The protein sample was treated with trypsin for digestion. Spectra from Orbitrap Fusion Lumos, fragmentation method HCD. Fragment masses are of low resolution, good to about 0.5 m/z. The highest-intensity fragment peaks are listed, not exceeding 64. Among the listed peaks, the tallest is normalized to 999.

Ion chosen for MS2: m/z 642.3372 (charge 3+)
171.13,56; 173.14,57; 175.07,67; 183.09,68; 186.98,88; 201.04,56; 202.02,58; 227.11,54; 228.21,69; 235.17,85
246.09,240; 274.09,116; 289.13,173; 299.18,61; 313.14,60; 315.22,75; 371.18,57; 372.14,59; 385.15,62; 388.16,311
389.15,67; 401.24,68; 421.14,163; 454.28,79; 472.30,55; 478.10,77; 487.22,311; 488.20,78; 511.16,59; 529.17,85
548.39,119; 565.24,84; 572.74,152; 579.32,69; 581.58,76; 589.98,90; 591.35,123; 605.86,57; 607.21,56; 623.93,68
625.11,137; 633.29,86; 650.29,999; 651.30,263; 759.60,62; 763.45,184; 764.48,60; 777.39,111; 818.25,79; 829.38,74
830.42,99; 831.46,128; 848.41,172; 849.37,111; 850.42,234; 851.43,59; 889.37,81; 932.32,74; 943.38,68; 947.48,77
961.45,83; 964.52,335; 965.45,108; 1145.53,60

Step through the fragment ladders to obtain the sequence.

The precursor, m/z 642.3372 with charge state 3+, has neutral mass 1923.990 Da.

Beginning at water plus a proton (19.018), read the y ions from the C-terminus:
y1 175.07: +156.05 = R
y ion 289.13: +114.06 = perhaps N, or G + G
y ion 388.16: +99.03 = V
y ion 487.22: +99.06 = V
y ion 650.29: +163.07 = Y
y ion 763.45: +113.16 = L/I
y ion 850.42: +86.97 = S
y ion 964.52: +114.10 = N
Mass difference, last y ion to MH+: 960.48 = a gap (residues unknown)

b-ion series, N-terminus onward, starting at 1.007 (a proton):
b2 274.09: +273.08 = perhaps C(+57.02) + L/I, or S + W (order unknown)
b3 421.14: +147.05 = F
b4 478.10: +56.96 = G
b5 591.35: +113.25 = L/I
b ion 777.39: +186.04 = perhaps W, or A + D, or E + G, or S + V (order unknown)
b ion 848.41: +71.02 = A
b ion 961.45: +113.04 = L/I

These steps get as far as (273.08 Da)FGL(186.04 Da)ALNSLYVV(114.06 Da)R, leaving the gaps open. L = Leu or Ile.

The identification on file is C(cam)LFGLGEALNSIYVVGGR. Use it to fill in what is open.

273.08 Da is C(cam)L, whose residues add up to 273.115.
186.04 Da is GE, whose residues add up to 186.064.
114.06 Da is GG, whose residues add up to 114.043.
Whole peptide: calculated 1923.988 Da, measured 1923.990.

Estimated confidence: high
Peak annotations: 175.07 y1 +R | 289.13 y3 +GG | 388.16 y4 +V | 487.22 y5 +V | 650.29 y6 +Y | 763.45 y7 +I | 850.42 y8 +S | 964.52 y9 +N | 274.09 b2 +C(cam)L | 421.14 b3 +F | 478.10 b4 +G | 591.35 b5 +L | 777.39 b7 +GE | 848.41 b8 +A | 961.45 b9 +L | 371.18 y4-NH3 | 633.29 y6-NH3 | 947.48 y9-NH3 | 830.42 b8-H2O | 472.30 b9-H2O++ | 529.17 b10-H2O++ | 1145.53 b11-NH3 | 572.74 b11-H2O++ | 246.09 a2 | 389.15 y4 13C | 488.20 y5 13C | 651.30 y6 13C | 764.48 y7 13C | 849.37 b8 13C | 851.43 y8 13C | 965.45 y9 13C